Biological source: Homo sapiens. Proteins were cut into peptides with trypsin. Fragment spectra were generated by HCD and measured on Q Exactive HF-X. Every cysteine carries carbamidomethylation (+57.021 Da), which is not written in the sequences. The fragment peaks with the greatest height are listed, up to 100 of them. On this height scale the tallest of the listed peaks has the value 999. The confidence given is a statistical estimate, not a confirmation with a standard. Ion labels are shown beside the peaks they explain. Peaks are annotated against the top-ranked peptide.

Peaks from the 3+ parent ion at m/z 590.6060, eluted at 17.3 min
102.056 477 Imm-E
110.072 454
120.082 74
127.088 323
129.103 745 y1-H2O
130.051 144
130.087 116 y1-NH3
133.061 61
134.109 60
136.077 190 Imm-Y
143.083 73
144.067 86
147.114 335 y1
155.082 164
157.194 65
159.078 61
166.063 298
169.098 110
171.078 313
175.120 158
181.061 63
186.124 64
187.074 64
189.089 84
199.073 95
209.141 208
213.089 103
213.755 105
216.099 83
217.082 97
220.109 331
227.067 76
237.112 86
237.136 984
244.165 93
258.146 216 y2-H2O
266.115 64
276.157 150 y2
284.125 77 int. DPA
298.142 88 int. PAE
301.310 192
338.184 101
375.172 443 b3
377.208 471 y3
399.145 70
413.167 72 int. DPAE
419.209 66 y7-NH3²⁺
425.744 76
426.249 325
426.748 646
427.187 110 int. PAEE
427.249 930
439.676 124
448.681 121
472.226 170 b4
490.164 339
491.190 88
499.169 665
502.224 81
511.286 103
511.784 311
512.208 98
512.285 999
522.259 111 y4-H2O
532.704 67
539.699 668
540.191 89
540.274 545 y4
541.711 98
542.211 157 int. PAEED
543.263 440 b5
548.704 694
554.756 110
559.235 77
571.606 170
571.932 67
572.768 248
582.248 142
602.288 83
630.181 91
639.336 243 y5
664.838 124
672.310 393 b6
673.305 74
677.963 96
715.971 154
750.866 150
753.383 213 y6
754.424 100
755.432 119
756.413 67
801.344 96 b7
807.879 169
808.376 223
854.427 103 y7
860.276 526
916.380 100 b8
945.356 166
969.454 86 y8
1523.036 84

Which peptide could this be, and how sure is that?
1. KMDPAEEDTNVYTEK, 99%

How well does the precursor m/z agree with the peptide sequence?
Compared with the calculated m/z (590.6015), the error amounts to +7.7 ppm.

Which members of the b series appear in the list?
b3, b4, b5, b6, b7 and b8.

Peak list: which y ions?
y1, y2, y3, y4, y5, y6, y7 and y8.